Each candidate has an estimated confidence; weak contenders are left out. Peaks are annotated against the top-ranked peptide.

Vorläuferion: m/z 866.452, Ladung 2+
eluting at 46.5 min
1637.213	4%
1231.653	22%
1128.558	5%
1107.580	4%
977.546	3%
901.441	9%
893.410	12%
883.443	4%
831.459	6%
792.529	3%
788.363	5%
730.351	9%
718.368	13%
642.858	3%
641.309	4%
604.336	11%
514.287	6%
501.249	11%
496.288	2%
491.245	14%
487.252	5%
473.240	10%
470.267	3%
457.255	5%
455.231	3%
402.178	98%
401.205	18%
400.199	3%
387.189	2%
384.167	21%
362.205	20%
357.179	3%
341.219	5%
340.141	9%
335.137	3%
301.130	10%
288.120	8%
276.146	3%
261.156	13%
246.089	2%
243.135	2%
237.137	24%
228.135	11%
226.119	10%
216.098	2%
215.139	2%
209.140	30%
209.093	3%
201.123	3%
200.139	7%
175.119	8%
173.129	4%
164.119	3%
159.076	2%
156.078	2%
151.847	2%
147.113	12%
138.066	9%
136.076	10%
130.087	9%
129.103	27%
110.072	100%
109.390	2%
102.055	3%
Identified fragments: 147.113 [y_1], 261.156 [y_2], 362.205 [y_3], 491.245 [y_4], 604.336 [y_5], 718.368 [y_6], 831.459 [y_7], 1231.653 [y_11], 402.178 [b_3], 501.249 [b_4], 788.363 [b_7], 901.441 [b_8], 1128.558 [b_10], 129.103 [y_1-18], 130.087 [y_1-17], 473.240 [y_4-18], 384.167 [b_3-18], 641.309 [b_6-18], 883.443 [b_8-18], 159.076 [internal SA], 200.139 [internal IN-28], 209.140 [internal HV-28], 215.139 [internal EL-28], 216.098 [internal TN], 228.135 [internal IN], 237.137 [internal HV], 243.135 [internal EL], 288.120 [internal SAE], 301.130 [internal YH], 341.219 [internal LIN], 357.179 [internal NIE], 387.189 [internal VSAE], 400.199 [internal YHV], 401.205 [internal SAEL], 102.055 [immonium E], 110.072 [immonium H], 136.076 [immonium Y]
Leading candidate: TYHVSAELINIETNK
Estimated probability: 99%
Chemical formula: C76H122N20O26 | Matched intensity: 82% | Bond coverage: 10 of 14 | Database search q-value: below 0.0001 | Residues whose order the peaks leave open: T1-H3, S5-E7

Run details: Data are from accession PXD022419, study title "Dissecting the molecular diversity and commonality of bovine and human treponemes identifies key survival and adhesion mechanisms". The sample: material: cell pellet. Proteins were proteolysed with trypsin. Data were collected on Q Exactive.